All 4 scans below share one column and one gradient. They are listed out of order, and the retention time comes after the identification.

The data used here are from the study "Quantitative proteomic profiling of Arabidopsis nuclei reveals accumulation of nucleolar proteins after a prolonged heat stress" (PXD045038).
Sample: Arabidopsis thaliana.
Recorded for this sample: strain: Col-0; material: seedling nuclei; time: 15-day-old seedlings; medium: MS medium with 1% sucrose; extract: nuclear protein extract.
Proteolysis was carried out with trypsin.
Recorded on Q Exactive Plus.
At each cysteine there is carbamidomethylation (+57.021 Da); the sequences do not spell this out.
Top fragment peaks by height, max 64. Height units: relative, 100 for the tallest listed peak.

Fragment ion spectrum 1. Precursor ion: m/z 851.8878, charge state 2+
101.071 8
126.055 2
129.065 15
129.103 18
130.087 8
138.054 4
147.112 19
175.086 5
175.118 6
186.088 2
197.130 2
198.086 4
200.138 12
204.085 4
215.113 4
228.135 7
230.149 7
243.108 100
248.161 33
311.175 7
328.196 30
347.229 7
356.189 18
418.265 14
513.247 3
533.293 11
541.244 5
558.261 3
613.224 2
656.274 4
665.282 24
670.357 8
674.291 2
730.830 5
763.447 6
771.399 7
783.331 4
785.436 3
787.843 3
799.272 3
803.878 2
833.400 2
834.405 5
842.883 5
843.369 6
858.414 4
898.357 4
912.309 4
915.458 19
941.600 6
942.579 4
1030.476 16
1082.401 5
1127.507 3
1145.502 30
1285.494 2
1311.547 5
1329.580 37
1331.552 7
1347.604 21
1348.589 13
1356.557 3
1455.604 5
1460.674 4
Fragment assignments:
147.11	y1 +K
248.16	y2 +T
347.23	y3 +V
418.27	y4 +A
533.29	y5 +D
670.36	y6 +H
771.40	y7 +T
858.41	y8 +S
915.46	y9 +G
1030.48	y10 +D
1145.50	y11 +D
1347.60	y12 +W[Oxidation]
674.29	y12++
1460.67	y13 +L
730.83	y13++
787.84	y14++ +N
129.07	b2 +GA
243.11	b3 +N
356.19	b4 +L
558.26	b5 +W[Oxidation]
1285.49	b12
1356.56	b13 +A
1455.60	b14 +V
129.10	y1-H2O
130.09	y1-NH3
230.15	y2-H2O
1127.51	y11-H2O
1329.58	y12-H2O
665.28	y12-H2O++
541.24	b5-NH3
656.27	b6-NH3
101.07	a2
215.11	a3
328.20	a4
842.88	parent-H2O++
843.37	parent-NH3++
186.09	int. AN
200.14	int. NL-CO
228.14	int. NL
Best hit: GANLW[Oxidation]DDGSTHDAVTK
Probability correct: 0.90
Lower-ranked matches: none close
tR = 13.8 min

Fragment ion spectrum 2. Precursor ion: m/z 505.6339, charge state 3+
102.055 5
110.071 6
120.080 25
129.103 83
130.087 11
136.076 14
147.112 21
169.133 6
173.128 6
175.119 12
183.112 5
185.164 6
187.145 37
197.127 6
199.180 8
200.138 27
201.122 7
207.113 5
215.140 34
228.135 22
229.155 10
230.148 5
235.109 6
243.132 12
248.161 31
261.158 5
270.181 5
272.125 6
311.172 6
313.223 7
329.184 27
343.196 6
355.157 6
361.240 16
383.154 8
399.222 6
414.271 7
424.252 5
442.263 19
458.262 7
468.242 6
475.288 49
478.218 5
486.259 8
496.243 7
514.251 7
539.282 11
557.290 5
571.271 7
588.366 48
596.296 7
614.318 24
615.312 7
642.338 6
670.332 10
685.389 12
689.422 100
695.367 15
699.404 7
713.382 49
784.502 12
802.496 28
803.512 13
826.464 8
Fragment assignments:
147.11	y1 +K
248.16	y2 +T
361.24	y3 +L
475.29	y4 +N
588.37	y5 +I
689.42	y6 +T
802.50	y7 +L
200.14	b2 +AK
313.22	b3 +L
442.26	b4 +E
557.29	b5 +N[Deamidated]
614.32	b6 +G
713.38	b7 +V
826.46	b8 +L
129.10	y1-H2O
130.09	y1-NH3
230.15	y2-H2O
458.26	y4-NH3
784.50	y7-H2O
183.11	b2-NH3
424.25	b4-H2O
539.28	b5-H2O
596.30	b6-H2O
695.37	b7-H2O
414.27	a4
685.39	a7
187.15	int. LT-CO
197.13	int. LT-H2O
215.14	int. LT
228.14	int. IN
243.13	int. LE
270.18	int. GVL
272.13	int. N[Deamidated]GV
311.17	int. TIN-H2O
329.18	int. TIN
102.06	immonium E
Best hit: AKLEN[Deamidated]GVLTINLTK
Probability correct: 0.99
Lower-ranked matches: none close
tR = 36.3 min

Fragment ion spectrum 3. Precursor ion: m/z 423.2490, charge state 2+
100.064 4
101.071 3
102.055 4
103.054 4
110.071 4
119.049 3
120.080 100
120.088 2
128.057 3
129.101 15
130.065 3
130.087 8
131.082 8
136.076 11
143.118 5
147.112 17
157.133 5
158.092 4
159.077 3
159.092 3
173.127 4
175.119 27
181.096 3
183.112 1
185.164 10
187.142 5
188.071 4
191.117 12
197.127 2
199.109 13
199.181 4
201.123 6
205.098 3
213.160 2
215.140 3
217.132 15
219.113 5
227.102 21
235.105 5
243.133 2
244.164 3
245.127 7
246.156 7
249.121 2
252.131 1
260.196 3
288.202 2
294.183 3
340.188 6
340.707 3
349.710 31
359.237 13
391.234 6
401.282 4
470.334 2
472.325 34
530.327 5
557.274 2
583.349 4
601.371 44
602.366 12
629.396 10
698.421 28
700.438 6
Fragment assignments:
175.12	y1 +R
246.16	y2 +A
359.24	y3 +L
472.33	y4 +L
601.37	y5 +E
698.42	y6 +P
349.71	y6++
245.13	b2 +FP
158.09	y1-NH3
583.35	y5-H2O
340.71	y6-H2O++
217.13	a2
199.11	int. PE-CO
215.14	int. EL-CO
227.10	int. PE
243.13	int. EL
340.19	int. PEL
102.06	immonium E
120.08	immonium F
Best hit: FPELLAR
Probability correct: 0.99
Lower-ranked matches: none close
tR = 34.7 min

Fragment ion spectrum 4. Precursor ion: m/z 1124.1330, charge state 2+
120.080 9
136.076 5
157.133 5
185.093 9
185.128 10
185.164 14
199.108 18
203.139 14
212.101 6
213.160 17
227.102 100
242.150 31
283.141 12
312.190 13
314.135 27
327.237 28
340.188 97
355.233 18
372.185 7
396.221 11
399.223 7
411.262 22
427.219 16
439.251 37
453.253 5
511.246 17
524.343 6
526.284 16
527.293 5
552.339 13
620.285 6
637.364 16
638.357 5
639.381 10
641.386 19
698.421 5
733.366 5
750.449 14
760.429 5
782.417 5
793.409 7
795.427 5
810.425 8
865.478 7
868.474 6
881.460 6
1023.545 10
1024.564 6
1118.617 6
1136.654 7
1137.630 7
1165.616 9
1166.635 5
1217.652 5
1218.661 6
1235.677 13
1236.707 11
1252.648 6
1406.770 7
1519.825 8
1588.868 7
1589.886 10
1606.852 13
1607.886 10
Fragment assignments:
203.14	y2 +LA
641.39	y6
185.13	b2 +AL
242.15	b3 +G
355.23	b4 +L
637.36	b7 +PNA
750.45	b8 +I
865.48	b9 +D
1023.55	b11 +GT
1406.77	b15
1519.83	b16 +L
1118.62	b12-H2O
1218.66	b13-NH3
1588.87	b17-H2O
157.13	a2
327.24	a4
283.14	int. PNA
314.14	int. SPE
340.19	int. PEL
372.19	int. GNLS
396.22	int. LPNA
427.22	int. LSPE
439.25	int. PELV
552.34	int. PELVL
Best hit: ALGLPNAIDGTLVGNLSPELVLA
Probability correct: 0.99
Lower-ranked matches: none close
tR = 78.5 min